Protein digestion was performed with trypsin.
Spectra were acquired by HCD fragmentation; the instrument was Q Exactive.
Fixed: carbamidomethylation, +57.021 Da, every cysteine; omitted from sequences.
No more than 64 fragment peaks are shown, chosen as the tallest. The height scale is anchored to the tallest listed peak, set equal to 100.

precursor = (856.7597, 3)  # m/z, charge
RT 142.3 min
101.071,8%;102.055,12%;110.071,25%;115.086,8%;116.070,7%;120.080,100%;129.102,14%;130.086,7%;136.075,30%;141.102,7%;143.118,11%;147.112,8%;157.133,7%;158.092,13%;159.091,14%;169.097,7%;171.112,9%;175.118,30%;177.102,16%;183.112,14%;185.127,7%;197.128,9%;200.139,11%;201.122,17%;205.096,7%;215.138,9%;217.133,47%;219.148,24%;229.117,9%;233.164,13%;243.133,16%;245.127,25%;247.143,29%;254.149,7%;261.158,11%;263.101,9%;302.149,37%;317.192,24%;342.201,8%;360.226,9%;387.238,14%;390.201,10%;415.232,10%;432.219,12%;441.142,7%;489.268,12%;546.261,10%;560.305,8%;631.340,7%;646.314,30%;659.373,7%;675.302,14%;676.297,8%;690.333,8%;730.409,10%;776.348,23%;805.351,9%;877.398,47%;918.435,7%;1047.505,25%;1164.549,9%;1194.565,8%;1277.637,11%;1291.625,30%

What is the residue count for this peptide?
A total of 24 residues.

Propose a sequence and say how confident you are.
VFLEVAAGFDDIPFGITTENDAAR [0.99]

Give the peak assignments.
imm E (102.055); imm F (120.080); int VA-CO (143.118); y1-NH3 (158.092); int VA (171.112); y1 (175.118); int GF-CO (177.102); int IT-H2O (197.128); int EV-CO (201.122); int GF (205.096); int IT (215.138); int PF-CO (217.133); a2 (219.148); int EV (229.117); int FL-CO (233.164); int LE (243.133); int PF (245.127); b2 (247.143); int FL (261.158); int FD (263.101); int PFG (302.149); y3 (317.192); int LEV (342.201); b3 (360.226); int FLE (390.201); int IPFG (415.232); y4 (432.219); b4 (489.268); y5 (546.261); y12^2 (646.314); b6 (659.373); y6 (675.302); b7 (730.409); y7 (776.348); y8 (877.398); y10 (1047.505); b11 (1164.549); y11 (1194.565); b12 (1277.637); y12 (1291.625)

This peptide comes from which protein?
Protein disulfide-isomerase (pdi, A0A1S0S010), residues 173 to 196.

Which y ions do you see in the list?
y1, y3, y4, y5, y6, y7, y8, y10, y11 and y12.

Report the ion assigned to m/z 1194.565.
m/z 1194.565 is due to y11, that is, the last 11 residues (FGITTENDAAR), charge 1+.

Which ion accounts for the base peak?
Ion imm F is the peak at m/z 120.080: the immonium ion of phenylalanine.